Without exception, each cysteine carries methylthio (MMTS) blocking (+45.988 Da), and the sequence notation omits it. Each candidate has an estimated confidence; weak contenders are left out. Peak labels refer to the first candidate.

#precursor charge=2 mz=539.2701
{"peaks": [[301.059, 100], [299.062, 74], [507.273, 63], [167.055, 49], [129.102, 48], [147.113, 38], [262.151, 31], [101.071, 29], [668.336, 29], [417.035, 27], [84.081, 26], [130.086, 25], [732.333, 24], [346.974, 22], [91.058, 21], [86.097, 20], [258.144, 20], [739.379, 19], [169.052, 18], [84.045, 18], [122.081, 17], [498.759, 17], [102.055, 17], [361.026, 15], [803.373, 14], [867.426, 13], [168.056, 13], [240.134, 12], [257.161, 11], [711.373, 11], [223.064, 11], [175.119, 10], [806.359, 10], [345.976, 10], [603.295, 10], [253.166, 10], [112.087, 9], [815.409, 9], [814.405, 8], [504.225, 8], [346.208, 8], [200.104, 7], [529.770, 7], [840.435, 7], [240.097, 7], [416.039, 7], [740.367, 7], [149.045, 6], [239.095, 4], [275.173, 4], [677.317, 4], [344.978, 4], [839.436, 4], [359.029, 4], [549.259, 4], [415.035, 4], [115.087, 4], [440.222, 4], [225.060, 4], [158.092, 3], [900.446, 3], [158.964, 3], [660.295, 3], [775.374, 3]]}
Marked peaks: 507.273 (parent-64^2+), 129.102 (y1-18), 147.113 (y1), 101.071 (immonium Q), 668.336 (b6-64), 84.081 (immonium K-17), 130.086 (y1-17), 732.333 (b6), 258.144 (y2-17), 739.379 (b7-64), 84.045 (immonium E-18), 102.055 (immonium E), 803.373 (b7), 257.161 (y2-18), 603.295 (b5), 112.087 (immonium R-17), 504.225 (b4), 346.208 (y3), 275.173 (y2), 440.222 (b4-64), 775.374 (a7)
Ranking:
1. RM[Oxidation]AEVEAQK: 0.90
Mods: oxidation on M2; Share of listed intensity explained: 40%; Source protein: Targeting protein for Xklp2 (TPX2, Q9ULW0); Organism: Homo sapiens; Observed mass: 1076.526 Da; Order not shown by the fragments: R1-E4

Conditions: Sample from Homo sapiens. Proteins were digested with trypsin. Data were collected with HCD fragmentation on Q Exactive.